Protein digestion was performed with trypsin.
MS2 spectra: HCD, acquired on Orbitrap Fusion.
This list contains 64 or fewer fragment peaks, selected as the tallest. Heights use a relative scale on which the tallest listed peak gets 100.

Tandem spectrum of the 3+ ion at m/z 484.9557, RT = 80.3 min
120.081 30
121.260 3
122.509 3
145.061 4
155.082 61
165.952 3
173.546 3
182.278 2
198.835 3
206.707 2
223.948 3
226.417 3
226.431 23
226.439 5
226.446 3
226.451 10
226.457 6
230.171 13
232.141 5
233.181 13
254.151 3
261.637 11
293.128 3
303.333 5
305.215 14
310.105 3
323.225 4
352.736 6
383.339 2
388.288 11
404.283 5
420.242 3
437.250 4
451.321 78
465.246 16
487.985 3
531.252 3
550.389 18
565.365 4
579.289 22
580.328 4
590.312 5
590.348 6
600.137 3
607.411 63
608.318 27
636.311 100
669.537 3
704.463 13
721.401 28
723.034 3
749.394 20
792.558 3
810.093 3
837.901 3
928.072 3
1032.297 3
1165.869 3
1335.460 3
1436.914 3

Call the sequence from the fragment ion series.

A precursor at m/z 484.9557 with charge 3+ means a neutral mass of 1451.845 Da.

y series (read from the C-terminus; start 19.018, water plus a proton):
y1 451.321: +432.303 = K(+304.21)
y2 550.389: +99.068 = V
y3 607.411: +57.022 = G
y4 704.463: +97.052 = P
Gap between the last y ion and the whole peptide (MH+): 748.39 = a gap that this step does not resolve

b ions read from the N-terminal end; the starting point is a proton (1.007):
b1 465.246: +464.239 = C(+57.02) with the terminal +304.21
b? 579.289: +114.043 = a mass that would fit N, or G + G
b? 636.311: +57.022 = G
b? 749.394: +113.083 = L/I

Partial sequence: [+304.2071]-C[+57.0215][gap 114.043]GLPGVK[+304.2071]. L = Leu or Ile.

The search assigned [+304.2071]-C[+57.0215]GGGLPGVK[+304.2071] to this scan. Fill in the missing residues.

- GG: calculated 114.043, observed 114.043
Its calculated mass is 1451.842 Da, and the precursor gives 1451.845.

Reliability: 0.99
Fragment ions:
636.311	b4
451.321	y1
607.411	y3
155.082	int(PG)
721.401	a5
608.318	a4
579.289	b3
749.394	b5
550.389	y2
465.246	b1
305.215	cleaved tag
704.463	y4
352.736	y4^2
437.250	a1
254.151	int(PGV)